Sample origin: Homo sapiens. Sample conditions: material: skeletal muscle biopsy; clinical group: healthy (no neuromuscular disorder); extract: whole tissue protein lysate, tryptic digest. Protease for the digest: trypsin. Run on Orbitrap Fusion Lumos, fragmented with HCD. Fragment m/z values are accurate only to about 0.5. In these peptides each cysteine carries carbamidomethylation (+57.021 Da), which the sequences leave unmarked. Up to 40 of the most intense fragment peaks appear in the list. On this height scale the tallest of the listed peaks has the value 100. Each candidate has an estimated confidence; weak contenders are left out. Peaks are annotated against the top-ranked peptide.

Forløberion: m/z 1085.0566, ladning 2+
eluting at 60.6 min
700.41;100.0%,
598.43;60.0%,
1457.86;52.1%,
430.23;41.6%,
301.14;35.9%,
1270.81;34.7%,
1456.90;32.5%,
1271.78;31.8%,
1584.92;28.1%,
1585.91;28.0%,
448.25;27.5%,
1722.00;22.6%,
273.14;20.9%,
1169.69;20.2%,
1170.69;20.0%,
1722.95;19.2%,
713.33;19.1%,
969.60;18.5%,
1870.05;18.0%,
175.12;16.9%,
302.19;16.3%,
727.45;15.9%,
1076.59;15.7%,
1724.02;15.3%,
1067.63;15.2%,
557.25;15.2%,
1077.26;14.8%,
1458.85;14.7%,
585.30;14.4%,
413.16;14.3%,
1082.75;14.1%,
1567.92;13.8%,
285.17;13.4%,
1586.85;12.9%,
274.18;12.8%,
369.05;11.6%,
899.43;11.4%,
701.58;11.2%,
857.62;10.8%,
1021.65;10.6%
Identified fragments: 175.12: y1 +R | 598.43: y5 | 727.45: y6 +E | 969.60: y8 +LE | 1082.75: y9 +L | 1169.69: y10 +S | 1270.81: y11 +T | 1456.90: y12 +W | 1584.92: y13 +Q | 1722.00: y14 +H | 301.14: b2 +HY | 448.25: b3 +F | 585.30: b4 +H | 713.33: b5 +Q | 899.43: b6 +W | 1567.92: y13-NH3 | 430.23: b3-H2O | 273.14: a2 | 557.25: a4 | 1271.78: y11 isotope | 1585.91: y13 isotope | 1722.95: y14 isotope
Putative peptide: HYFHQWTSLLEEPNVIR
Conf.: probable
Mods: none; Calculated monoisotopic mass: 2168.0803 Da; Intensity explained: 59%; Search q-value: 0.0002; Taxon: Homo sapiens